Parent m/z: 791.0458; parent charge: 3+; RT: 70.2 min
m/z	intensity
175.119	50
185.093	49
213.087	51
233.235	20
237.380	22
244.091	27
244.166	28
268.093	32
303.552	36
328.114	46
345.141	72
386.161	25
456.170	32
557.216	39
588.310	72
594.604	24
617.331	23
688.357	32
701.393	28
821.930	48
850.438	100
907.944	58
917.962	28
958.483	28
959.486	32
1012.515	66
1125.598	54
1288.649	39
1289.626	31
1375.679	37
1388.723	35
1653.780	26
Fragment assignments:
m/z 175.119: y1+
m/z 185.093: a2+
m/z 213.087: b2+
m/z 244.091: internal-DQ
m/z 328.114: b3+
m/z 345.141: internal-DQT
m/z 456.170: b4+
m/z 557.216: b5+
m/z 588.310: y5+
m/z 688.357: y12++
m/z 701.393: y6+
m/z 821.930: y15++
m/z 850.438: y16++
m/z 907.944: y17++
m/z 958.483: y18++
m/z 1012.515: y9+
m/z 1125.598: y10+
m/z 1288.649: y11+
m/z 1375.679: y12+
Assignment: DPDQTDGPGLSYLSSHIANVER (0.99)
Modified residues: none
Molecular formula: C100H155N29O38
Mass error: +2.9 ppm
Bond coverage: 13 of 21
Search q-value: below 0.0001
Taxon: Bos taurus
Stretches of unproven order: D1-P2, P8-L10, S14-H16, A18-E21

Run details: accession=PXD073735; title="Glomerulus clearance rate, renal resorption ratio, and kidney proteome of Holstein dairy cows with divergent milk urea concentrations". Species: Bos taurus. Conditions of this sample: strain: German Holstein; material: kidney cortex and medulla; medium: total mixed ration, 15% crude protein. The digesting enzyme was trypsin. Instrument: Q Exactive HF.